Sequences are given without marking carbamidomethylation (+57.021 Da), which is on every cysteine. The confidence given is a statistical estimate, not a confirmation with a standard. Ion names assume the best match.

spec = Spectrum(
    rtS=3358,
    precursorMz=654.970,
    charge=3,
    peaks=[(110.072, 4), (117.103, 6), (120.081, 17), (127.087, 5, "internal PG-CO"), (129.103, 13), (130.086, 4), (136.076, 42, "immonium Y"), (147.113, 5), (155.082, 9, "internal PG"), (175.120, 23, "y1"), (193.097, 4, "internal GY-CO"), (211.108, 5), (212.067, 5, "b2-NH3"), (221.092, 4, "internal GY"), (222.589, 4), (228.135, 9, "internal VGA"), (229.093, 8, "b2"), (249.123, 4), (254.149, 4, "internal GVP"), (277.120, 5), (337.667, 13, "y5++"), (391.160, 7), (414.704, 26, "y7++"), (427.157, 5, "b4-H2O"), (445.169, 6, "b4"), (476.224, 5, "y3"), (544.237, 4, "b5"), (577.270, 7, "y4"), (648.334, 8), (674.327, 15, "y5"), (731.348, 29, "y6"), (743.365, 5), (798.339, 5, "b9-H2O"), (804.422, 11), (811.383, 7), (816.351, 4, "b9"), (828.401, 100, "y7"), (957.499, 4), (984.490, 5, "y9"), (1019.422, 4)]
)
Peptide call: NNSEVGASGYGVPGPTWDR, confident
Modifications: none
Calculated mass: 1961.8868 Da
Organism: Homo sapiens

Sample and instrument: The sample under study is from Homo sapiens. Conditions of this sample: material: kidney tissue; method: LC-MS/MS, Q Exactive HF. Frag. method: HCD.